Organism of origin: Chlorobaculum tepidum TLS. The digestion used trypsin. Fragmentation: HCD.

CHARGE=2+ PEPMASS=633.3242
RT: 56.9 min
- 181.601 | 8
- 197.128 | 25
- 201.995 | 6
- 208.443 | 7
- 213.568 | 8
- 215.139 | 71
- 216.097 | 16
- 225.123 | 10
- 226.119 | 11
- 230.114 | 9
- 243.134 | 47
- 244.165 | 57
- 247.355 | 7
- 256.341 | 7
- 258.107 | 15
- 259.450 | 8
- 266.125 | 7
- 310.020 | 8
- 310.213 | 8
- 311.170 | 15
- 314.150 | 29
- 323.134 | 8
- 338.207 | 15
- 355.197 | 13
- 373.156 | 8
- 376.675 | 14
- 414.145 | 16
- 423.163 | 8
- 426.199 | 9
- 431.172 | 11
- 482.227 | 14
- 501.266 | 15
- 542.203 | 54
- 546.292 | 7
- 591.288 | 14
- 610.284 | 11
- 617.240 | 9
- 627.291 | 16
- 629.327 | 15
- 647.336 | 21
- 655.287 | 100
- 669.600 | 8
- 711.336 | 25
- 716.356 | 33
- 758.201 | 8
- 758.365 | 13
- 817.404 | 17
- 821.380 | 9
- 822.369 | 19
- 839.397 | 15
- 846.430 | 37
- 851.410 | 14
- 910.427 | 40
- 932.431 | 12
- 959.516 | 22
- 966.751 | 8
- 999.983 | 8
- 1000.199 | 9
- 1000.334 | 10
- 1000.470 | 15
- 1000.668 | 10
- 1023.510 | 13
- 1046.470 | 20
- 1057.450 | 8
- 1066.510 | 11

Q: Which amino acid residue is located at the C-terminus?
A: The residue is lysine (K).

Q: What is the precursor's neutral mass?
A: The neutral mass is 1264.634 Da, from (m/z − 1.00728) × 2.

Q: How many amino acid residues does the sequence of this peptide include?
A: Residues: 12.

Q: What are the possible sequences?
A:
  EIIAQTGATSM[Oxidation]K (0.99)

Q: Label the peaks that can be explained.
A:
| m/z | ion |
|---|---|
| 482.23 | y4 |
| 610.28 | y6 |
| 711.34 | y7 |
| 839.40 | y8 |
| 910.43 | y9 |
| 1023.51 | y10 |
| 243.13 | b2 |
| 546.29 | y6-CH4SO |
| 647.34 | y7-CH4SO |
| 821.38 | y8-H2O |
| 822.37 | y8-NH3 |
| 846.43 | y9-CH4SO |
| 959.52 | y10-CH4SO |
| 225.12 | b2-H2O |
| 338.21 | b3-H2O |
| 215.14 | a2 |
| 230.11 | internal TGA |
Further peaks fit a co-eluting peptide: M[Oxidation]EHQIPVNDTSQEQPK [z=3] - y2 244.17, b3 414.15, y4 501.27, b4 542.20, y5 629.33, b5 655.29, y6 716.36, y7 817.40, b7 851.41, y8 932.43, y9 1046.47